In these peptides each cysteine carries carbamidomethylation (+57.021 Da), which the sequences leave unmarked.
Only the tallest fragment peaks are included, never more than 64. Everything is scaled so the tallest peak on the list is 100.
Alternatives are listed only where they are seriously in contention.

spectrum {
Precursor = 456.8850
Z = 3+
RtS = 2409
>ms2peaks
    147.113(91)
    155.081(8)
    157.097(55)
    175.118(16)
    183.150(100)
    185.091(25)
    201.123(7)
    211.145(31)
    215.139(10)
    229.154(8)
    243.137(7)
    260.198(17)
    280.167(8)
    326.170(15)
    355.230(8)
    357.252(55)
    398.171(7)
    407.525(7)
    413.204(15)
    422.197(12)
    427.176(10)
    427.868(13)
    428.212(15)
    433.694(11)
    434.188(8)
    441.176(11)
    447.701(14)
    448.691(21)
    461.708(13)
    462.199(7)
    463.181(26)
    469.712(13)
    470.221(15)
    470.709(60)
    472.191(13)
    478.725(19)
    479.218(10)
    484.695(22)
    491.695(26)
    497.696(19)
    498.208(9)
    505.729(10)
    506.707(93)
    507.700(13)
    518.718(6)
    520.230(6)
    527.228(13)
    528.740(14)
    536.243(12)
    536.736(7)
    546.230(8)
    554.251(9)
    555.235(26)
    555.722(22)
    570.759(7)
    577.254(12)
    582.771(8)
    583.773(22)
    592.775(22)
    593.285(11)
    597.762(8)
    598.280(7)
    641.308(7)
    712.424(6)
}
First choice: SPIDTFPTDPIK with a potassium ion in place of a proton (+37.956 Da); the site is not settled (0.90)
From protein: Prostatic acid phosphatase (ACP3, P15309)
Fragment ions: 147.113 is y1 | 260.198 is y2 | 357.252 is y3 | 428.212 is y7^2 | 478.725 is y8^2 | 536.243 is y9^2 | 592.775 is y10^2 | 641.308 is y11^2 | 185.091 is b2 | 413.204 is b4 | 470.221 is y8-NH3^2 | 527.228 is y9-H2O^2 | 583.773 is y10-H2O^2 | 280.167 is b3-H2O | 157.097 is a2 | 326.170 is PID internal

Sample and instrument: Sample from Homo sapiens. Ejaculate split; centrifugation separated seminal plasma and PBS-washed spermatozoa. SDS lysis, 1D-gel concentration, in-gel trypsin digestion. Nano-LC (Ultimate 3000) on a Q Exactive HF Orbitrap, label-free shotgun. Recorded for this sample: material: seminal plasma; clinical group: healthy normozoospermic fertile. Protease for the digest: trypsin. These spectra were measured on Q Exactive HF.